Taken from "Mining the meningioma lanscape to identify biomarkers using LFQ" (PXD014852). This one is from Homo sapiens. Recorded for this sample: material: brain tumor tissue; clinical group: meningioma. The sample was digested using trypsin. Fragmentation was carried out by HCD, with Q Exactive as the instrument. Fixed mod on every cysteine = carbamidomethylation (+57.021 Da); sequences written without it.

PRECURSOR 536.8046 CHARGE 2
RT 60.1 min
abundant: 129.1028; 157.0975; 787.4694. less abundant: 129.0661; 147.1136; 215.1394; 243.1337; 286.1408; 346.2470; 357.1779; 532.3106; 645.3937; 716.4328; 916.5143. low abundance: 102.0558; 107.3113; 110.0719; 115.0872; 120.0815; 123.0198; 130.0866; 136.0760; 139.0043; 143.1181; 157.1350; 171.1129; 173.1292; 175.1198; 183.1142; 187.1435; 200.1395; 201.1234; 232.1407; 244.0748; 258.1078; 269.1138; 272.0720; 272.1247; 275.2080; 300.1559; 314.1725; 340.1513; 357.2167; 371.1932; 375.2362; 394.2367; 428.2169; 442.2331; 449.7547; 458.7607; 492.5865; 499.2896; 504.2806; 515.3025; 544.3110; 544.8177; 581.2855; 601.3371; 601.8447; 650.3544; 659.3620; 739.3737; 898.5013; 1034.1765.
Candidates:
1) (+43.01)-LEAALGEAKK | 0.85
PTMs: carbamylation on the N-terminus; Formula: C46H81N13O16; Calculated mass: 1071.5924 Da; Share of listed intensity explained: 72%; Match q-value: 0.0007; Source protein: Prelamin-A/C (LMNA, P02545); Location: 172-181
Fragment ions: 147.1136 = y1, 275.2080 = y2, 346.2470 = y3, 532.3106 = y5, 645.3937 = y6, 716.4328 = y7, 787.4694 = y8, 394.2367 = y8^2+, 916.5143 = y9, 458.7607 = y9^2+, 157.0975 = b1, 286.1408 = b2, 357.1779 = b3, 428.2169 = b4, 130.0866 = y1-17, 898.5013 = y9-18, 449.7547 = y9-18^2+, 129.1028 = a1, 143.1181 = int LG-28, 171.1129 = int LG, 200.1395 = int AK, 258.1078 = int GEA, 272.1247 = int EAA, 300.1559 = int LGE, 371.1932 = int ALGE, 102.0558 = imm(E)